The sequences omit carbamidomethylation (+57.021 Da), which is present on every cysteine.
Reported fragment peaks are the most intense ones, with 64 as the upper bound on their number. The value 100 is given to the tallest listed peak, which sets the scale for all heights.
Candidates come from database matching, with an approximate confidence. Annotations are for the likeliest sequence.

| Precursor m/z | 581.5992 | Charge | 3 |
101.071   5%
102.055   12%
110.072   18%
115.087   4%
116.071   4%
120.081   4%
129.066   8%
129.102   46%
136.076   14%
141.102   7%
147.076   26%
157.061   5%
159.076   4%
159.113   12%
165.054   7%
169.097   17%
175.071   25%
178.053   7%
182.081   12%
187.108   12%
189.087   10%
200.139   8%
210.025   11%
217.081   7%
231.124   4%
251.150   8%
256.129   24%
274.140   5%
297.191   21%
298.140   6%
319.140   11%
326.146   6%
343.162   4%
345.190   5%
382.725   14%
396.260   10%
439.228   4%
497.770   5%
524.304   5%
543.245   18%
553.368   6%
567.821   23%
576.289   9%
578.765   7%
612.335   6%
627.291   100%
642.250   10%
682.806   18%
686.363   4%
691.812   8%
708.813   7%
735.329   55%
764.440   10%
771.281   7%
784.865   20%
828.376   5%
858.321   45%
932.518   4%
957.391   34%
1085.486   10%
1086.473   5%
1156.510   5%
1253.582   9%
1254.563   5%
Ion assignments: 642.250 is y4, 858.321 is y6 +SE, 957.391 is y7 +V, 1085.486 is y8 +K, 543.245 is y8 2+, 578.765 is y9 2+ +A, 1253.582 is y10 +P, 627.291 is y10 2+, 691.812 is y11 2+ +E, 735.329 is y12 2+ +S, 784.865 is y13 2+ +V, 828.376 is y14 2+ +S, 175.071 is b2 +SS, 274.140 is b3 +V, 682.806 is y11-H2O 2+, 157.061 is b2-H2O, 256.129 is b3-H2O, 343.162 is b4-H2O, 147.076 is a2, 141.102 is int. PA-CO, 159.113 is int. SV-CO, 169.097 is int. PA, 187.108 is int. SV, 189.087 is int. SE-CO, 200.139 is int. AK, 217.081 is int. SE, 297.191 is int. PAK, 298.140 is int. EPA, 396.260 is int. PAKV, 612.335 is int. PAKVSE, 102.055 is imm E, 120.081 is imm F
ID: SSVSEPAKVSECCRF - 99%
Modified residues: only the fixed ones
Calculated mass: 1741.7764 Da
Error: -0.3 ppm
Cleavages seen: 10 of 14
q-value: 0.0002
Protein match: Phospholipase A-2-activating protein (PLAA, Q9Y263)
Taxon: Homo sapiens
Precursor neutral mass: 1741.776 Da
Order not shown by the fragments: S10-E11, C12-F15

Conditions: Material from Homo sapiens was analysed. Recorded for this sample: material: prefrontal cortex, sarkosyl-insoluble filament extract; clinical group: FTLD-TDP type C; extract: sarkosyl-insoluble, chymotrypsin digest; fraction: 2. Proteins were proteolysed with chymotrypsin. Note that the data were acquired on Q Exactive Plus with HCD fragmentation.